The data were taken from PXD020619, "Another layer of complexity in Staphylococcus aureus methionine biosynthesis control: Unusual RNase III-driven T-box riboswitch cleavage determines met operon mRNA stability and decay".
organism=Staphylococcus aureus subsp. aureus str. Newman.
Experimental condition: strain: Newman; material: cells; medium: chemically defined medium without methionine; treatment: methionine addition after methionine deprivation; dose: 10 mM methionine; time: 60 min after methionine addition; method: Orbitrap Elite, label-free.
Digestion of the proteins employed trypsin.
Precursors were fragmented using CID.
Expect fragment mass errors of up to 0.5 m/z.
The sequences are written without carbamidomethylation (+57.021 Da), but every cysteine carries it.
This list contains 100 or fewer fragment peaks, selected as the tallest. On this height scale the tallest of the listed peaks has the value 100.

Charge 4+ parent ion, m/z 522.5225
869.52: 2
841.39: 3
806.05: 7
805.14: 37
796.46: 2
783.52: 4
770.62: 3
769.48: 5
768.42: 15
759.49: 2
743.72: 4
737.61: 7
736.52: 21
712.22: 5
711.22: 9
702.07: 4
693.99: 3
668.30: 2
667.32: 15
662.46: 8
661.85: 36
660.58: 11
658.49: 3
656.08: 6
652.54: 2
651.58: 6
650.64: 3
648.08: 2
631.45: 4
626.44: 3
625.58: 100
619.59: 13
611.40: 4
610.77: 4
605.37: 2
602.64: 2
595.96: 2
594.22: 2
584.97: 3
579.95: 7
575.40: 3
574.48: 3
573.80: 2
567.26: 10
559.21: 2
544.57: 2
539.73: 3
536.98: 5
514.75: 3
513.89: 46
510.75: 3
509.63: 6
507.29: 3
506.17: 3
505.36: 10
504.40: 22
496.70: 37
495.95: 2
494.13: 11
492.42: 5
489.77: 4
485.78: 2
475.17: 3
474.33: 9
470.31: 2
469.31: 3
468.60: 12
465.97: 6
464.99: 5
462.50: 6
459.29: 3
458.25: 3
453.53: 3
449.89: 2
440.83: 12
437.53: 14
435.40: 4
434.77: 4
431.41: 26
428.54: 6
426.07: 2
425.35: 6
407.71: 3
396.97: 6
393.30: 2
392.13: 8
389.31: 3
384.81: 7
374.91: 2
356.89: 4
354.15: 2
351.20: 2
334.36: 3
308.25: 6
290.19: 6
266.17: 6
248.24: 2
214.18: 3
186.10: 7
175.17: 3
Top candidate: NVHKPSGAKPGFVTYDNQK - almost certain
Mods: none
Elemental formula: C93H143N27O28
Precursor mass error: +0.6 ppm
Cleavages seen: 7 of 18
Species: Staphylococcus aureus
Precursor neutral mass: 2086.061 Da
Residues whose order the peaks leave open: N1-V2, P5-V13, N17-K19
Identified fragments: 389.31 (y3); 504.40 (y4); 667.32 (y5); 768.42 (y6); 805.14 (y15^2+); 625.58 (y17^3+); 214.18 (b2); 351.20 (b3); 660.58 (b13^2+); 440.83 (b13^3+); 711.22 (b14^2+); 474.33 (b14^3+); 567.26 (b16^3+); 505.36 (y4 M+1); 668.30 (y5 M+1); 769.48 (y6 M+1)